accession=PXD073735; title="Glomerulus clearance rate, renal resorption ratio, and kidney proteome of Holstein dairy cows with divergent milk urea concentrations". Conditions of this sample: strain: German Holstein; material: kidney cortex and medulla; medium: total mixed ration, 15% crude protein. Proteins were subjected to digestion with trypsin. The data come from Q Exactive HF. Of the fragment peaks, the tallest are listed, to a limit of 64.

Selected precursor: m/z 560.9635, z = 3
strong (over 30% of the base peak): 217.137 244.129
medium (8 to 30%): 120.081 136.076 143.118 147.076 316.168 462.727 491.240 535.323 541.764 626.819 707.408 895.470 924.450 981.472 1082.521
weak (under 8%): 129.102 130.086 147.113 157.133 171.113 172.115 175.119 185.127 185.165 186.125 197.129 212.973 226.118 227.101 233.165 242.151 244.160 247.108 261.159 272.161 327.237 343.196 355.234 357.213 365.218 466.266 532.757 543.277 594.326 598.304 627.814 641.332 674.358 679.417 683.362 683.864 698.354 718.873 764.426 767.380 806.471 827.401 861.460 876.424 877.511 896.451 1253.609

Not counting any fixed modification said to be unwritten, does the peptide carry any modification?
No modification to report.

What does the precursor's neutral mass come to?
Neutral mass: 1679.869 Da; formula: (m/z − 1.00728) × 3.

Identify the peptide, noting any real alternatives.
MLALGITGPEGHELSR, very high, 99%

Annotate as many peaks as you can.
int LG-CO = 143.118, int LA-CO = 157.133, int LG = 171.113, y1 = 175.119, int LA = 185.127, a2 = 217.137, int PE = 227.101, int ALG = 242.151, y4-NH3++ = 244.129, int GIT = 272.161, b3 = 316.168, int LALG = 355.234, y8++ = 462.727, y9++ = 491.240, y10-H2O++ = 532.757, y10++ = 541.764, y11++ = 598.304, y12++ = 626.819, y5 = 641.332, y13-H2O++ = 674.358, y13++ = 683.362, y13++ isotope = 683.864, y6 = 698.354, y14++ = 718.873, y7 = 827.401, y8 = 924.450, y9 = 981.472, y10 = 1082.521

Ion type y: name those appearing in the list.
y1, y5, y6, y7, y8, y9, y10, y11, y12, y13 and y14.

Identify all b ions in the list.
b3.

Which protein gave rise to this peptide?
Dihydropyrimidinase (DPYS, E1BFN6), residues 243 to 258.